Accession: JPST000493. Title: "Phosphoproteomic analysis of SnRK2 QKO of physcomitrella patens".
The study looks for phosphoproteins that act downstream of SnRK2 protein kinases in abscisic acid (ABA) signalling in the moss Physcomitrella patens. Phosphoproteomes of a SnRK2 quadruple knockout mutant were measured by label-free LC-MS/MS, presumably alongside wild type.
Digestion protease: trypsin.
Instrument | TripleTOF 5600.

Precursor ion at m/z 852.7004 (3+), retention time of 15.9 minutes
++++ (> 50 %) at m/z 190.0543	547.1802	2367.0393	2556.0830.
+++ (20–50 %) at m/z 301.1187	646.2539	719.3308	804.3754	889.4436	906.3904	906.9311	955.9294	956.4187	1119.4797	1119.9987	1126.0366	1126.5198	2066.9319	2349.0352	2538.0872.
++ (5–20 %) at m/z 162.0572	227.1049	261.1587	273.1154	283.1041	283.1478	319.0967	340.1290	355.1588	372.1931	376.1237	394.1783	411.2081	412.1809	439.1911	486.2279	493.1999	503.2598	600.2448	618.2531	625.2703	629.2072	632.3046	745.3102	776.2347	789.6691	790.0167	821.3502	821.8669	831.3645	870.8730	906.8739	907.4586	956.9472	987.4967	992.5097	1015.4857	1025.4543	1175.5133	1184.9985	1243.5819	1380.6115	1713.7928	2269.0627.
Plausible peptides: {"(ac)-M(ox)EGNGVVAVYHNNGS(ph)GLSENQNK": "99%"}
PTMs: acetylation on the N-terminus, oxidation on M1 and phosphorylation on S15
Calculated monoisotopic mass: 2555.0748 Da
Mass error: +1.8 ppm
Share of listed intensity explained: 62%
Bonds covered: 14 of 22
Residues the ladder does not order: Y10-S15, G16-L17, N20-Q21, N22-K23
Fragment matches:
  162.0572 a1
  190.0543 b1
  261.1587 y2
  319.0967 b2
  372.1931 y3-17
  376.1237 b3
  486.2279 y4-17
  503.2598 y4
  547.1802 b5
  618.2531 a6
  632.3046 y5
  646.2539 b6
  719.3308 y6
  745.3102 b7
  821.3502 y14^2+
  831.3645 precursor-64^3+
  870.8730 y15^2+
  889.4436 y8
  906.3904 y16^2+
  906.9311 y17-98^2+
  955.9294 y17^2+
  1015.4857 y10-98
  1025.4543 y19-17^2+
  1175.5133 y22-17^2+
  1243.5819 y12-98
  1380.6115 y13-98
  1713.7928 y16-98
  2066.9319 y19
  2269.0627 y22-98
  2349.0352 y22-18
  2367.0393 y22
  2556.0830 precursor